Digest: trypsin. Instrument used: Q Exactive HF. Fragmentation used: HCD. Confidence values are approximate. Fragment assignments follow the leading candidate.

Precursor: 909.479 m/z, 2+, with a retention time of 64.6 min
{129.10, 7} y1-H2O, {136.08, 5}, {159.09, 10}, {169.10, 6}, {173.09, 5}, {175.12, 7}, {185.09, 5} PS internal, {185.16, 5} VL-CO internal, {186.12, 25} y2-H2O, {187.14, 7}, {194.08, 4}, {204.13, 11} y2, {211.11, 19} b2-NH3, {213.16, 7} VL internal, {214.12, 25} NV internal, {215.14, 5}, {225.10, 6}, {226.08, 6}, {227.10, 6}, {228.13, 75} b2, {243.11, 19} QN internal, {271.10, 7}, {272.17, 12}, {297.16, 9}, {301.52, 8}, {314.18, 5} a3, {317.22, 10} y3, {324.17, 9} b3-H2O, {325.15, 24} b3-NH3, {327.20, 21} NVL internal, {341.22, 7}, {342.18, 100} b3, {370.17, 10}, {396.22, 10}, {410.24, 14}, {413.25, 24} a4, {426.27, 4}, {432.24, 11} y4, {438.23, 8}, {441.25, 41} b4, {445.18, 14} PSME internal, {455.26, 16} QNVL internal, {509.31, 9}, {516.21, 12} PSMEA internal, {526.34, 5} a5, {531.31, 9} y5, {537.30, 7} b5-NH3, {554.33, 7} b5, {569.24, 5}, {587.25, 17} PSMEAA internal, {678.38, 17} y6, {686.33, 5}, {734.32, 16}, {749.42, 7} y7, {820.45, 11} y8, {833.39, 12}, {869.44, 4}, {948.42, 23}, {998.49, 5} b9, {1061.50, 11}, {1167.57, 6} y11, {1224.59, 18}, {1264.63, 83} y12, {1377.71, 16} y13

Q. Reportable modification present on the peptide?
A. No, nothing to report.

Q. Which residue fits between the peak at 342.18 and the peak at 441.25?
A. Observed 99.07, residue mass 99.07, matched to valine (V).

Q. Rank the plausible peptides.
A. VQNVLPSMEAAFVDIGK (prob. 0.99)

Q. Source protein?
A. Rne/Rng family ribonuclease (OGH68_11815, A0ABY6I5J3), residues 710 to 726.